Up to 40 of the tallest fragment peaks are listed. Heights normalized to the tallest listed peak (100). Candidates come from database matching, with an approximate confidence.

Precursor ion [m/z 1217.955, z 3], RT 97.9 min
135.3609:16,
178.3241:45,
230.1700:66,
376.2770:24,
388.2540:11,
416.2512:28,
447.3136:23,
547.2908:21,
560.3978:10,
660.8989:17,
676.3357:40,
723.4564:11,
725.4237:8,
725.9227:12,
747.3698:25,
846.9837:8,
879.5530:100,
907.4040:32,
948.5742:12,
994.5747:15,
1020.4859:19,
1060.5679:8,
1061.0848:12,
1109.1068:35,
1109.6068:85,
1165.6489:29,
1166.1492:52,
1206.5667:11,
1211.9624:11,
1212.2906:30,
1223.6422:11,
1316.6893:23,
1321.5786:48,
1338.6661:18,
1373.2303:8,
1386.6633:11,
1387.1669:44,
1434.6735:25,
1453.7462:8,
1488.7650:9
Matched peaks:
376.2770 y1 +K[+229.1629]
447.3136 y2 +A
560.3978 y3 +L
723.4564 y4 +Y
879.5530 y6 +GV
994.5747 y7 +N[+0.9840]
660.8989 y10++ +GLR
725.4237 y11++ +E
1060.5679 y17++
1109.1068 y18++ +P
1165.6489 y19++ +L
416.2512 b1 +[+229.1629]-W
547.2908 b2 +M
676.3357 b3 +E
747.3698 b4 +A
907.4040 b5 +C[+57.0215]
1020.4859 b6 +L
1321.5786 b9 +GED
1434.6735 b10 +L
1386.6633 b22++
388.2540 a1
1211.9624 p-NH3+++
230.1700 whole tag
725.9227 y11++ M+1
1109.6068 y18++ M+1
1166.1492 y19++ M+1
1212.2906 p-NH3+++ M+1
1387.1669 b22++ M+1
Best hit: [+229.1629]-WMEAC[+57.0215]LGEDLPPTTELEEGLRN[+0.9840]GVYLAK[+229.1629] via the M+1 peak
Estimated confidence: 90%
Modified residues: a TMT 6/10/11-plex tag on the N-terminus, carbamidomethylation on C5, deamidation on N22 and a TMT 6/10/11-plex tag on K28
Chemical formula: C156[13C]8H258N36[15N]2O51S2
Share of listed intensity explained: 82%
Species: Homo sapiens
Order not shown by the fragments: G7-D9, P12-E17, G19-R21, G23-V24

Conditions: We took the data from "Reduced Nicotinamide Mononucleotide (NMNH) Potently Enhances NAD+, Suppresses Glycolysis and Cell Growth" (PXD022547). Sample from Homo sapiens. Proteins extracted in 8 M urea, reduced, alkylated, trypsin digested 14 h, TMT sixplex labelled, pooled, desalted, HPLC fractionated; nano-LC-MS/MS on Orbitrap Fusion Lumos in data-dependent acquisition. Recorded for this sample: material: cultured cells. The peptides result from digestion with trypsin. Fragmentation was carried out by HCD, with Orbitrap Fusion Lumos as the instrument.